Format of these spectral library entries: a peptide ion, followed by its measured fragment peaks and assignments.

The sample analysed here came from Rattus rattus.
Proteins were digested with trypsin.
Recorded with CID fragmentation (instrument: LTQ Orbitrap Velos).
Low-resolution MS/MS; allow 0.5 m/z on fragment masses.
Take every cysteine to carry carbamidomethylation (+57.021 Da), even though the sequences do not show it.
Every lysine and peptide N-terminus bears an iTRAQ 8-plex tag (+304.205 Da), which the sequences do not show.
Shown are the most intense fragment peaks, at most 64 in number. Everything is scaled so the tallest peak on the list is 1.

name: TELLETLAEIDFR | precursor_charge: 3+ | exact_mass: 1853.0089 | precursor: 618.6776
mz Int. ion
201.1 0.03
322.2 0.34 y2+
323.2 0.06
381.3 0.03
415.3 0.03
420.3 0.03 y3-NH3+
429.2 0.03
437.3 0.36 y3+
438.3 0.08 y3+ isotope
445.7 0.03
451.4 0.03
482.1 0.02
487.3 0.38 b6-H2O++
489.4 0.02
496.4 0.23 b6++
505.3 0.03
519.4 0.04
529.7 0.05
534.6 0.02
535.4 0.04 b2+
536.3 0.03
539.0 0.05
543.9 1.00 b7-H2O++
547.3 0.03 y9++
550.3 0.40 y4+
551.3 0.08 y4+ isotope
552.9 0.29 b7++
579.4 0.09 b8-H2O++
588.5 0.53 b8++
590.4 0.05
643.7 0.05
644.5 0.04
648.4 0.14 b3+
649.5 0.03 b3+ isotope
652.9 0.35 b9++
653.5 0.15
661.4 0.02 y5-H2O+
679.4 0.63 y5+
680.4 0.18 y5+ isotope
709.4 0.25 b10++
710.0 0.14
732.5 0.06
733.5 0.03
750.4 0.91 y6+
751.5 0.34 y6+ isotope
758.2 0.08
761.5 0.17 b4+
762.5 0.03 b4+ isotope
766.9 0.12 b11++
767.5 0.06
840.8 0.06
863.6 0.06 y7+
890.5 0.13 b5+
891.7 0.05 b5+ isotope
964.6 0.03 y8+
965.6 0.03
973.6 0.22 b6-H2O+
974.7 0.08 b6-H2O+ isotope
991.6 0.15 b6+
992.7 0.06 b6+ isotope
1075.7 0.03
1104.7 0.08 b7+
1105.7 0.03 b7+ isotope
1304.9 0.03 b9+
ID confidence: very strong

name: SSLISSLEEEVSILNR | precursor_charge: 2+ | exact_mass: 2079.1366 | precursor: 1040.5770
mz Int. ion
374.3 0.16
392.3 0.12 b1+
402.3 0.08 y3+
443.3 0.11
461.3 0.21 b2-H2O+
479.3 0.15 b2+
564.4 0.16 a3+
574.3 0.30 b3-H2O+
592.4 0.47 b3+
602.4 0.19 y5+
701.5 0.29 y6+
702.7 0.10 y6+ isotope
705.5 0.47 b4+
706.6 0.14 b4+ isotope
774.5 0.20 b5-H2O+
792.5 0.21 b5+
830.6 0.27 y7+
831.6 0.08 y7+ isotope
861.6 0.11 b6-H2O+
879.6 0.10 b6+
959.6 0.40 y8+
960.7 0.18 y8+ isotope
974.6 0.17 b7-H2O+
975.6 0.08 b7-H2O+ isotope
992.7 0.10 b7+
1088.6 0.38 y9+
1089.6 0.17 y9+ isotope
1121.7 0.25 b8+
1122.7 0.11 b8+ isotope
1201.6 0.24 y10+
1202.7 0.14 y10+ isotope
1250.8 0.21 b9+
1288.7 0.40 y11+
1289.7 0.24 y11+ isotope
1357.7 0.12 y12-H2O+
1358.7 0.11
1375.8 1.00 y12+
1376.8 0.72 y12+ isotope
1377.8 0.15
1379.7 0.19 b10+
1380.7 0.14 b10+ isotope
1478.8 0.15 b11+
1479.9 0.08 b11+ isotope
1488.8 0.44 y13+
1489.8 0.28 y13+ isotope
1490.8 0.14
1547.9 0.08 b12-H2O+
1601.8 0.17 y14+
1602.9 0.12 y14+ isotope
1660.9 0.10 b13-H2O+
1661.9 0.12
1688.9 0.32 y15+
1689.9 0.28 y15+ isotope
1690.9 0.10
1739.9 0.08
1758.0 0.14
1758.9 0.09
1760.0 0.09
1776.0 0.87
1777.0 0.87
1778.0 0.32
1862.2 0.11
1936.0 0.11
1938.8 0.09
ID confidence: very strong

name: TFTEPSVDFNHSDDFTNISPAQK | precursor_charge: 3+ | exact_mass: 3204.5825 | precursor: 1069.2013
mz Int. ion
340.2 0.09
362.4 0.20
363.4 0.11
368.3 0.08
370.2 0.12
371.4 0.10
376.4 0.17
377.3 0.12
381.4 0.14
383.3 0.24
384.3 0.23
385.3 0.09
388.3 0.61
389.3 0.16
399.3 0.09
406.4 0.33 b1+
451.3 0.19 y1+
452.4 0.09
508.3 0.17
525.4 0.12 a2+
553.3 0.18 b2+
561.4 0.14 y2-H2O+
562.4 0.13
636.5 0.09 b3-H2O+
716.5 0.10
729.5 0.10 y4-H2O+
747.5 0.81 y4+
748.5 0.15 y4+ isotope
783.5 0.53 b4+
784.5 0.21 b4+ isotope
817.5 0.18 y5-NH3+
834.5 1.00 y5+
835.6 0.40 y5+ isotope
907.4 0.08
947.7 0.32 y6+
948.6 0.10 y6+ isotope
949.3 0.11 b14++
971.6 0.09
1139.9 0.08
1162.7 0.33 y8+
1163.7 0.13
1181.7 0.34 b8+
1182.7 0.17 b8+ isotope
1183.7 0.14
1192.5 0.11
1213.0 0.16
1309.8 0.33 y9+
1326.6 0.09
1329.7 0.09
1346.0 0.08
1424.8 0.14 y10+
1428.0 0.16
1442.8 0.26 b10+
1443.7 0.19 b10+ isotope
1539.9 0.11 y11+
1583.3 0.13
1590.8 0.11
1621.9 0.10
1627.2 0.18
1676.9 0.12
1684.9 0.11
1782.4 0.09
1832.0 0.09
1833.2 0.11
ID confidence: very strong

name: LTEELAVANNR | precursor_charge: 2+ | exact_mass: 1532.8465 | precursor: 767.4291
mz Int. ion
304.3 0.04
305.3 0.06
390.4 0.10 a1+
403.3 0.05 y3+
418.4 0.44 b1+
419.4 0.05 b1+ isotope
440.4 0.03
457.3 0.04 y4-NH3+
474.3 0.21 y4+
475.3 0.08 y4+ isotope
501.5 0.09 b2-H2O+
519.4 0.06 b2+
573.5 0.17 y5+
574.3 0.04 y5+ isotope
620.4 0.03 a3+
627.4 0.03 y6-NH3+
630.4 0.04 b3-H2O+
644.4 0.32 y6+
645.5 0.06 y6+ isotope
647.2 0.03
648.5 0.15 b3+
712.8 0.04
713.6 0.04
740.6 0.06 y7-NH3+
777.5 0.22 b4+
778.6 0.04 b4+ isotope
868.5 0.03 y8-H2O+
886.6 0.28 y8+
887.6 0.08 y8+ isotope
890.6 0.18 b5+
891.6 0.06 b5+ isotope
960.6 0.03
961.7 0.28 b6+
962.6 0.09 b6+ isotope
997.6 0.03 y9-H2O+
998.6 0.04 y9-NH3+
1015.6 0.25 y9+
1016.5 0.12 y9+ isotope
1060.7 0.22 b7+
1061.7 0.06 b7+ isotope
1072.6 0.03
1098.7 0.04 y10-H2O+
1099.6 0.09 y10-NH3+
1116.6 1.00 y10+
1117.6 0.41 y10+ isotope
1131.7 0.06 b8+
1211.7 0.06
1212.6 0.07
1213.7 0.04
1229.7 0.83
1230.7 0.40
1245.7 0.04 b9+
1313.7 0.07
1314.7 0.03
1315.6 0.11
1316.7 0.07
1371.8 0.05
1385.8 0.03
1387.8 0.07
1388.8 0.04
1389.8 0.09
1390.7 0.05
1391.9 0.04
1393.7 0.03
ID confidence: very strong

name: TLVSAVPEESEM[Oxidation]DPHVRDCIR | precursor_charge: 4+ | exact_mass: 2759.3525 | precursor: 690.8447
mz Int. ion
344.4 0.05
379.9 0.11 b5-H2O++
388.5 0.04
406.4 0.02 b1+
438.4 0.04
501.4 0.02
519.4 0.07 b2+
526.9 0.08 y8++
570.4 0.01
608.2 0.01
618.5 0.03 b3+
620.4 0.03
629.6 0.55 y15+++
645.8 0.02
646.5 0.01
650.4 0.01
658.1 0.03 y10++
662.5 0.02
663.3 0.01
705.4 0.02 b4+
710.6 0.01
743.2 0.01
758.5 0.02 b5-H2O+
766.1 0.03
775.5 0.02
776.5 0.22 b5+
777.5 0.08 b5+ isotope
778.5 0.02
830.6 0.04 y13++
834.4 0.04
835.4 0.01
874.6 0.02
875.6 0.24 b6+
876.6 0.09 b6+ isotope
877.6 0.02
883.2 0.02
884.2 0.01
895.6 0.02
911.7 0.01
925.3 0.01
930.7 0.02
934.7 0.02
943.7 1.00 y15++
944.6 0.30
993.2 0.03 y16++
994.1 0.01
1052.7 0.02
1072.6 0.02
ID confidence: very strong

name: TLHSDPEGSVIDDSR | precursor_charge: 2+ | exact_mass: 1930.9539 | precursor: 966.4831
mz Int. ion
272.2 0.02
362.5 0.15
377.2 0.07 y3+
388.3 0.06
405.5 0.07
491.4 0.02 a2+
492.3 0.05 y4+
501.3 0.03 b2-H2O+
504.3 0.08
519.4 0.04 b2+
642.3 0.03
656.4 0.03 b3+
695.5 0.05
705.8 0.03
732.4 0.02
743.5 0.18 b4+
813.4 0.08
818.6 0.03
840.6 0.11 b5-H2O+
841.6 0.04 b5-H2O+ isotope
848.5 0.12 y8+
849.6 0.06 y8+ isotope
853.6 0.03
858.5 0.37 b5+
859.6 0.16 b5+ isotope
868.2 0.05
874.7 0.01
902.5 0.05
923.5 0.03
938.6 0.23 b6-NH3+
996.6 0.08
997.7 0.11
1012.9 0.03
1056.5 0.09 y10-H2O+
1057.3 0.06
1074.6 1.00 y10+
1075.6 0.11 y10+ isotope
1076.9 0.02
1141.8 0.16 b8+
1142.5 0.02
1171.7 0.05 y11-H2O+
1276.5 0.04 y12+
1316.1 0.02
1328.8 0.05
1353.7 0.06
1413.7 0.20 y13+
1414.9 0.02 y13+ isotope
1422.9 0.03 b11-H2O+
1432.7 0.04
1537.8 0.02 b12-H2O+
1556.0 0.03 b12+
1557.0 0.11
1573.1 0.05
1627.9 0.10
1628.7 0.05
1652.8 0.09 b13-H2O+
1672.0 0.10
1694.0 0.04
1788.3 0.01
1792.0 0.03
ID confidence: very strong